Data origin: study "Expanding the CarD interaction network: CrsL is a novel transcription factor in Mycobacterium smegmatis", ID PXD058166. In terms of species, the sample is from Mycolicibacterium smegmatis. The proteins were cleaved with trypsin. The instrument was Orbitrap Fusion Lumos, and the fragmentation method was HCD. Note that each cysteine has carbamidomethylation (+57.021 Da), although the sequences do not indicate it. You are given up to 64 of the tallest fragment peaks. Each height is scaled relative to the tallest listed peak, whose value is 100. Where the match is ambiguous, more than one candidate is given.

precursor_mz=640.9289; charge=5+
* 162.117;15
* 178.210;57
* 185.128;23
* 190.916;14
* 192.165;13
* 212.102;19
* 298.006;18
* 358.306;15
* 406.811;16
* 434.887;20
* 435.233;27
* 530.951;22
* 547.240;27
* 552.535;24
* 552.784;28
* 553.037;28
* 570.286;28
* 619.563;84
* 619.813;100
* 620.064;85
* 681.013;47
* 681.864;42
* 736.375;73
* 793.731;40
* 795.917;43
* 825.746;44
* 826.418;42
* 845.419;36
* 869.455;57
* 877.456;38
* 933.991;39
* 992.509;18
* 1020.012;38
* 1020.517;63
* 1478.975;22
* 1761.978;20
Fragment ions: 185.13 b2+ | 212.10 internal-GPG | 435.23 y7++ | 530.95 y13+++ | 570.29 b6+ | 681.86 y11++ | 736.38 y19+++ | 795.92 y13++ | 825.75 y23+++ | 869.46 y7+ | 877.46 y14++ | 933.99 y15++ | 1020.01 y17++ | 1020.52 y17++ M+1
Best hit: LAAQGEVGPGGGPAGDLYVEVHEKPHDVFVR - 0.90
PTMs: none
Monoisotopic mass: 3199.6051 Da
Error: +1.0 ppm
Explained intensity: 42%
Protein match: Chaperone protein DnaJ (dnaJ2, I7GCC0)
Stretches of unproven order: L1-A2, A3-E6, V7-G8, P9-G12, P13-A14, G15-D16, V19-E20, V21-K24, P25-R31